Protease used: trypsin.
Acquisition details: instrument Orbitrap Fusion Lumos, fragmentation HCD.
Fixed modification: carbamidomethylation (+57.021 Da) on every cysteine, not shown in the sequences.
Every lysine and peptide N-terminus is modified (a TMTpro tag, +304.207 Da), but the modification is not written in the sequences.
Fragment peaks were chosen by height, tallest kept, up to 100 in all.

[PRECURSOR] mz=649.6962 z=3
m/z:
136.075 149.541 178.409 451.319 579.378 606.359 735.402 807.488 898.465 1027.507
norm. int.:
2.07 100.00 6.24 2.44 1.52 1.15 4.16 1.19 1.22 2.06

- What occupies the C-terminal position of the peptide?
  The residue is lysine (K).

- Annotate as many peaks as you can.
  451.319 = y(1) +K, 579.378 = y(2) +Q, 807.488 = y(4) +DL, 606.359 = b(3) +AMV, 735.402 = b(4) +E, 898.465 = b(5) +Y, 1027.507 = b(6) +E, 136.075 = imm(Y)

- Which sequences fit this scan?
  AMVEYEIDLQK 0.90

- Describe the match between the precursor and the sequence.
  The calculated value is m/z 649.6966, and the resulting error is -0.6 ppm.